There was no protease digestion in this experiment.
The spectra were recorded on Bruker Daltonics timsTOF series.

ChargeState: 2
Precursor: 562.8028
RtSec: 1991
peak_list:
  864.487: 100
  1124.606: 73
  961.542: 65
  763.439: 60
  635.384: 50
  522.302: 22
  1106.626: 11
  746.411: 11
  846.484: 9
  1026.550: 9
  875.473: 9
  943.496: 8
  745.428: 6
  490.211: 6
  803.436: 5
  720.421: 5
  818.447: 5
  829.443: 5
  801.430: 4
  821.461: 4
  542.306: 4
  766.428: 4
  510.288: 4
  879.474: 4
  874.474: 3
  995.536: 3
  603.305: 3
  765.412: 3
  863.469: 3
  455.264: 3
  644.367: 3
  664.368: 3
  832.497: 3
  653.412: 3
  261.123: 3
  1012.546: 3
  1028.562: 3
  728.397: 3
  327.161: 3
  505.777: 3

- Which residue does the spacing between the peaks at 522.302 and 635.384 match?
  The interval measures 113.082 and matches leucine or isoleucine (L/I), residue mass 113.084.

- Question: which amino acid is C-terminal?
  Valine, V.

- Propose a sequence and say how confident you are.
  YPTQLFRTV, probability 99%

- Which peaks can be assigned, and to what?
  864.487 y7, 1124.606 parent, 961.542 y8, 763.439 y6, 635.384 y5, 522.302 y4, 746.411 y6-NH3, 846.484 y7-H2O, 745.428 y6-H2O, 603.305 b5, 261.123 b2, 327.161 internal PTQ

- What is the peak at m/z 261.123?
  m/z 261.123, ion b2, the first 2 residues (YP), charge 1+.

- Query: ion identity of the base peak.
  m/z 864.487, ion y7, the last 7 residues (TQLFRTV), charge 1+.